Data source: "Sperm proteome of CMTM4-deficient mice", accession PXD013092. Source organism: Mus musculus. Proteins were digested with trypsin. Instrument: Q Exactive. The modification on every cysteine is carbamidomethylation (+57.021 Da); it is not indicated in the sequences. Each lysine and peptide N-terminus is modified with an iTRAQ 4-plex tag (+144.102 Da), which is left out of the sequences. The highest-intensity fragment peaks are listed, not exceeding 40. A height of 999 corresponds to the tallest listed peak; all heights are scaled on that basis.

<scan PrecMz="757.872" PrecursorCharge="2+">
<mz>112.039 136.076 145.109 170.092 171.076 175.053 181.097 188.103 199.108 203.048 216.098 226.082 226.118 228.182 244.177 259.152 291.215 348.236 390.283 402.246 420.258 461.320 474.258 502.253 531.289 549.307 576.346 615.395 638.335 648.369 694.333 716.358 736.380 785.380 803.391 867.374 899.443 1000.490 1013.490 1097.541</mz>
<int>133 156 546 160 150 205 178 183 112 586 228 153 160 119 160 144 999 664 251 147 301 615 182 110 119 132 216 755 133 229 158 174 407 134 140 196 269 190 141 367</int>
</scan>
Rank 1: NGWSYDVEEK
Confidence in the match: confident, 99%
Cleavages seen: 5 of 9
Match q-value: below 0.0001
Order taken from the database: G2-W3, S4-D6, V7-E8
Identified fragments: 291.215 y1+ | 420.258 y2+ | 648.369 y4+ | 1013.490 y7+ | 259.152 b1+ | 502.253 b3+ | 867.374 b6+ | 402.246 y2-H2O+ | 531.289 y3-H2O+ | 474.258 a3+ | 136.076 immonium Y | 145.109 tag ion